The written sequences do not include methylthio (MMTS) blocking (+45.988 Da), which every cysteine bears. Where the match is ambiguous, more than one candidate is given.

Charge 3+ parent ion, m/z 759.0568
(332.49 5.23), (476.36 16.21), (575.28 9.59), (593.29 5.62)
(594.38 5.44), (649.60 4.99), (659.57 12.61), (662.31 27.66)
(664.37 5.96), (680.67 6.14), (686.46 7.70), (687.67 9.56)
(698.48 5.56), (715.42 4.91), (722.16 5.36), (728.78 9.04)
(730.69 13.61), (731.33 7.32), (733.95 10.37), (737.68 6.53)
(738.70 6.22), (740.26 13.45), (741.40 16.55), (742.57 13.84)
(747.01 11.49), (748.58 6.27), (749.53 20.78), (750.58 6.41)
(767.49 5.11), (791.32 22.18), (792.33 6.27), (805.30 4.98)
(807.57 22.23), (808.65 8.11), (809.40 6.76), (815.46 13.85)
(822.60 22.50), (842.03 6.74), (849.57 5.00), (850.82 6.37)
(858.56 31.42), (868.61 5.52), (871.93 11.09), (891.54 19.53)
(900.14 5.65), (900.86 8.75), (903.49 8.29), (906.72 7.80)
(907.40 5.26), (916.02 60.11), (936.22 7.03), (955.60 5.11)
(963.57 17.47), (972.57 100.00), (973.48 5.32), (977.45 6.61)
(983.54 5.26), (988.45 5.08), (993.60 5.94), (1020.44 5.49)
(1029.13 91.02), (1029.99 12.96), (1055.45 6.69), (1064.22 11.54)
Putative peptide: FAILDVRPALDSWESVWDR (confidence 0.99)
Elemental formula: C105H155N27O30 | Monoisotopic mass: 2274.1433 Da | Matched intensity: 57% | Bond coverage: 12 of 18 | Observed mass: 2274.149 Da
Annotated peaks:
* 476.36 = y3
* 575.28 = y4
* 662.31 = y5
* 730.69 = y12^2+
* 733.95 = b13-18^2+
* 791.32 = y6
* 792.33 = y6 iso1
* 807.57 = b14^2+
* 815.46 = b7
* 858.56 = y14^2+
* 891.54 = b16-18^2+
* 900.86 = b16^2+
* 916.02 = y15^2+
* 963.57 = y16-18^2+
* 972.57 = y16^2+
* 977.45 = y7
* 983.54 = b9
* 993.60 = b17^2+
* 1029.13 = y17^2+

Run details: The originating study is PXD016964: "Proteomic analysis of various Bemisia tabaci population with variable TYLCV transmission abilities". This one is from Bemisia tabaci. Sample conditions: material: whole adult insects; medium: cotton seedlings. The digesting enzyme was trypsin. Data were collected on LTQ Orbitrap Velos. Expect fragment mass errors of up to 0.5 m/z.